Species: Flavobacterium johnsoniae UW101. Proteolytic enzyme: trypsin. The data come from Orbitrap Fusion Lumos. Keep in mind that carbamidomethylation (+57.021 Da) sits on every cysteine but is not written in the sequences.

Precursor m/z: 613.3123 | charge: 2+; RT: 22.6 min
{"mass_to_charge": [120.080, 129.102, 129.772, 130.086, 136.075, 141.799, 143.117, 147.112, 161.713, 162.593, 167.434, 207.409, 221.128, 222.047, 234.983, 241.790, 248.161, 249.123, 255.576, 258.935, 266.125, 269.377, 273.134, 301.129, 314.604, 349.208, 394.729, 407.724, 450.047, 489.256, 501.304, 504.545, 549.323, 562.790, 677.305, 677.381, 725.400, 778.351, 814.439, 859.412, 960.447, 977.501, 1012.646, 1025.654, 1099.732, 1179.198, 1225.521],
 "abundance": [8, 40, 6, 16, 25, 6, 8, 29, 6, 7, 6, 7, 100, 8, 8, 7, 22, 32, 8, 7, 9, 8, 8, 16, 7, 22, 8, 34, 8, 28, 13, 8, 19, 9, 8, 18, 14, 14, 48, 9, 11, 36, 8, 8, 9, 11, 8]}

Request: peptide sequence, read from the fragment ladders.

The precursor's neutral mass is 1224.610 Da, given m/z 613.3123 and charge 2+.

y ladder from the C-terminus, baseline water + proton = 19.018:
y1 147.112: +128.094 = K
y2 248.161: +101.049 = T
y3 349.208: +101.047 = T
y5 549.323: +200.115 = possibly L/I + S, or T + V
y6 677.381: +128.058 = Q
y7 814.439: +137.058 = H
y8 977.501: +163.062 = Y
Beyond the last y ion, up to the whole peptide (MH+): 248.12 = possibly F + T

The b series goes from the N-terminus, and its starting value is a proton (1.007):
b2 249.123: +248.116 = possibly F + T
b ion 677.305: +428.182 = residues left unassigned
b ion 778.351: +101.046 = T

From b 778.351, y 349.208 and the neutral mass: 99.07 = V

What the steps support is <248.116>YHQTVTTK; they leave the rest open.

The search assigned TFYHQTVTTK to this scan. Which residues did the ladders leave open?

Gap 248.116 -> TF (248.116)
The whole peptide comes to 1224.614 Da, against 1224.610 measured.

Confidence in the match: almost certain
Explained peaks: 120.080 = Imm-F | 129.102 = y1-H2O | 130.086 = y1-NH3 | 136.075 = Imm-Y | 147.112 = y1 | 221.128 = a2 | 248.161 = y2 | 249.123 = b2 | 266.125 = internal HQ | 273.134 = internal YH-CO | 301.129 = internal YH | 349.208 = y3 | 407.724 = y7(2+) | 489.256 = y8(2+) | 549.323 = y5 | 562.790 = y9(2+) | 677.305 = b5 | 677.381 = y6 | 778.351 = b6 | 814.439 = y7 | 859.412 = b7-H2O | 960.447 = b8-H2O | 977.501 = y8